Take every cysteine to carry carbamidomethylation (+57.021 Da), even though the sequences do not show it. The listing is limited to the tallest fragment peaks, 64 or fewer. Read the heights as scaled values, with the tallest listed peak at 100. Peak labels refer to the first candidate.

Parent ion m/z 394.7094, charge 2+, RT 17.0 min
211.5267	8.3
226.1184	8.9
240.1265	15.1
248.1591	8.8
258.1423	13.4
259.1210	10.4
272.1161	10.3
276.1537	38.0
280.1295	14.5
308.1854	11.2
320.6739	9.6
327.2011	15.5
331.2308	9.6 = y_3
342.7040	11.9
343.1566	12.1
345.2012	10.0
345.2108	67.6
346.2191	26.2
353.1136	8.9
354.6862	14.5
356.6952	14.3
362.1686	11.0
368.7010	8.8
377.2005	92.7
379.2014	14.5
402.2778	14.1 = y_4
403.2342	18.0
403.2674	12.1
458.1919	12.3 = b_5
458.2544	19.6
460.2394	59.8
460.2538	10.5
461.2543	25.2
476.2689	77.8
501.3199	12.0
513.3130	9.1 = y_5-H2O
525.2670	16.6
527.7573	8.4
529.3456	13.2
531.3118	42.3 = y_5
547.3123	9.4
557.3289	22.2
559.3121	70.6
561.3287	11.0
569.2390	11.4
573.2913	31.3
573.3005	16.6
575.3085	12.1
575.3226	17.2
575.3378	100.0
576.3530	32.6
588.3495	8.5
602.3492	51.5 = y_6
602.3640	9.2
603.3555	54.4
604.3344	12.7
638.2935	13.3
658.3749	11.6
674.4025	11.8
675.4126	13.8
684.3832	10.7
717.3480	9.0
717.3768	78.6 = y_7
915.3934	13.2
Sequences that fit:
* ADAEAAIK [0.99]
Mods: none
Chemical formula: C33H57N9O13
Calculated monoisotopic mass: 787.4076 Da
Error: -4.2 ppm
Explained intensity: 15%
Bond coverage: 5 of 7
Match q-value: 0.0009
Protein match: Uncharacterized protein (NEF87_002620, A0ABY6HS47)
Position in protein: 98-105
Observed mass: 787.404 Da

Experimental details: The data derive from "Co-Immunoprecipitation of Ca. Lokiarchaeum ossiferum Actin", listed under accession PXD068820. In terms of species, the sample is from Candidatus Lokiarchaeum ossiferum. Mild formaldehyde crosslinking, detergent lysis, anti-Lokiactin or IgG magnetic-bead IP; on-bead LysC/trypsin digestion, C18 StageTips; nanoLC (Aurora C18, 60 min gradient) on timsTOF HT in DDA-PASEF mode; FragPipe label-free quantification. The sample: material: formaldehyde-crosslinked cell lysate; treatment: IgG beads (control); extract: immunoprecipitation, on-bead digest. The protein sample was treated with trypsin for digestion. Acquisition was done on timsTOF HT.